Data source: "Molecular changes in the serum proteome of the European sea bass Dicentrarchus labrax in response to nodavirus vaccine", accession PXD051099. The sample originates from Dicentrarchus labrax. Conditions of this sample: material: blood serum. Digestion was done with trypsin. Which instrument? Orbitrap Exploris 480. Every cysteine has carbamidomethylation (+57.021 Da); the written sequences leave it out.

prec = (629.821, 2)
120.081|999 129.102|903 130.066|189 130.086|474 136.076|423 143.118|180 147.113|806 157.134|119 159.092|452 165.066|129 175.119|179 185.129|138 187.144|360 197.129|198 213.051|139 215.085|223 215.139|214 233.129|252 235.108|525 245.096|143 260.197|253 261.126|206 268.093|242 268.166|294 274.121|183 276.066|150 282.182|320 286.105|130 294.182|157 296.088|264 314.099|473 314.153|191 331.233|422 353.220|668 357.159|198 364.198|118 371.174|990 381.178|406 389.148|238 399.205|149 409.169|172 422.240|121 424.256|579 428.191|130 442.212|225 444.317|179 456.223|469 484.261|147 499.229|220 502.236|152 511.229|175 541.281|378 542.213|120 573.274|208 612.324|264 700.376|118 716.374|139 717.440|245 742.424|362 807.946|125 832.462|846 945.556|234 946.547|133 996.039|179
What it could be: {"DN(-nh3)TIDCIIAIK": 0.75, "something else": 0.25}
Observed mass: 1257.627 Da
Matched peaks:
  129.102 y(1)-H2O+
  130.086 y(1)-NH3+
  147.113 y(1)+
  213.051 b(2)+
  260.197 y(2)+
  286.105 a(3)+
  296.088 b(3)-H2O+
  314.099 b(3)+
  331.233 y(3)+
  389.148 internal IDC
  409.169 b(4)-H2O+
  444.317 y(4)+
  502.236 internal IDCI
  542.213 b(5)+
  717.440 y(6)+
  832.462 y(7)+
  945.556 y(8)+